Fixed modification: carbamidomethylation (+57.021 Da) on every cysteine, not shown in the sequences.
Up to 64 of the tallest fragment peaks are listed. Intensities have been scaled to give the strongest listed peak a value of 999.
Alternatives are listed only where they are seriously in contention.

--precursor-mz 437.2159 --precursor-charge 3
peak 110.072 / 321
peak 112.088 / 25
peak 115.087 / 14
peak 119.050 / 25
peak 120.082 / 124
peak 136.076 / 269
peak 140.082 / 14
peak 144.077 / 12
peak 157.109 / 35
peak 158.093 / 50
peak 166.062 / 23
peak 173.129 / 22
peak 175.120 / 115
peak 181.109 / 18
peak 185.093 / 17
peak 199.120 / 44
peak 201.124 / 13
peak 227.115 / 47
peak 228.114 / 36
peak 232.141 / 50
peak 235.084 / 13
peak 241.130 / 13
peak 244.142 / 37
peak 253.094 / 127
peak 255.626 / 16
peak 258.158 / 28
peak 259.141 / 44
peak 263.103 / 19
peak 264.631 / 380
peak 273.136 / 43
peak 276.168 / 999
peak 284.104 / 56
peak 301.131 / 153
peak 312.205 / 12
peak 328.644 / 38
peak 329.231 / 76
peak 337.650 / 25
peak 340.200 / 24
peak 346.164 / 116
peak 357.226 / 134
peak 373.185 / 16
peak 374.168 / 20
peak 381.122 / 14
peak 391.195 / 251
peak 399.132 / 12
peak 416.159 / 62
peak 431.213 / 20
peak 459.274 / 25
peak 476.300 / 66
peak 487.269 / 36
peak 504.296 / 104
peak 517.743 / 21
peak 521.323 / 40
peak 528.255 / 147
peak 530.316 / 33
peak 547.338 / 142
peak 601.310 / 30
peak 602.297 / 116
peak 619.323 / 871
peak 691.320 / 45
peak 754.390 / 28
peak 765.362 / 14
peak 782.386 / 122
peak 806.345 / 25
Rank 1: unassigned

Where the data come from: Material from Homo sapiens was analysed. Proteolysis: trypsin. Fragmentation mode: HCD.